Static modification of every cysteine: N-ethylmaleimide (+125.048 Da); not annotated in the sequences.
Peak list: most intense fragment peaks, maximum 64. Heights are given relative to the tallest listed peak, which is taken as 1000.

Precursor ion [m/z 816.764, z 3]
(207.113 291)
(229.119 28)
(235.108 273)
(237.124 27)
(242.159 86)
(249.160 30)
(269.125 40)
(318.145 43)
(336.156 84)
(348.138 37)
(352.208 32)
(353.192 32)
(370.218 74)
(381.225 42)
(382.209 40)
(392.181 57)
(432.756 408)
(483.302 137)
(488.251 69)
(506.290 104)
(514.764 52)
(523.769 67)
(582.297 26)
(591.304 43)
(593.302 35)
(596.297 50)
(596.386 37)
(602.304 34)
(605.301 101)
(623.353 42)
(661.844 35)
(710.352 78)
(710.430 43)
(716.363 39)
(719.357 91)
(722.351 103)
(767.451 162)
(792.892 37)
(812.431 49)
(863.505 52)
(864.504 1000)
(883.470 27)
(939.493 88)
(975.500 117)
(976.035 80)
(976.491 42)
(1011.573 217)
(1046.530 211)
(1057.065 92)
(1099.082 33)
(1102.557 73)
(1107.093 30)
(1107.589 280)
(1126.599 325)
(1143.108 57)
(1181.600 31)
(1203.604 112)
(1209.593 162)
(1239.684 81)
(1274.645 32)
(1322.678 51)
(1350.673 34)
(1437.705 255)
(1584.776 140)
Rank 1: YATYGR[+10.0083]PGVAYLDFPGNILQSK[+8.0142]
Estimated confidence: confident
PTMs: a heavy SILAC label on R6 and a heavy SILAC label on K22
Molecular formula: C101[13C]12H168N22[15N]6O32
Calculated mass: 2447.2604 Da
Bond coverage: 16 of 21
Source protein: 2-hydroxyacyl-CoA lyase (Hacl, Q7K3B7)
Residues: 147-168
Precursor neutral mass: 2447.270 Da
What each peak is:
a(2): 207.113
LD internal: 229.119
b(2): 235.108
y(2): 242.159
PGN internal: 269.125
b(3)-H2O: 318.145
b(3): 336.156
y(3)-H2O: 352.208
y(3)-NH3: 353.192
y(3): 370.218
PGNI internal: 382.209
YLD internal: 392.181
y(8)++: 432.756
y(4): 483.302
b(9)++: 488.251
y(9)++: 506.290
b(10)-H2O++: 514.764
b(10)++: 523.769
b(11)-H2O++: 596.297
y(5): 596.386
b(11)++: 605.301
PGNILQ internal: 623.353
b(12)++: 661.844
b(13)-H2O++: 710.352
y(6): 710.430
b(13)++: 719.357
b(6): 722.351
y(7): 767.451
b(14)++: 792.892
y(8): 864.504
b(9): 975.500
y(9): 1011.573
b(10): 1046.530
y(19)++: 1057.065
y(20)-NH3++: 1099.082
y(20)++: 1107.589
y(10): 1126.599
y(21)++: 1143.108
a(11): 1181.600
b(11): 1209.593
y(11): 1239.684
b(12): 1322.678
b(13): 1437.705
b(14): 1584.776

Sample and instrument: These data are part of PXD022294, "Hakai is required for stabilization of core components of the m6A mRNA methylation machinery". Sample organism: Drosophila melanogaster. Enzyme: trypsin. The fragmentation method was HCD, and the measurements were made on Q Exactive Plus.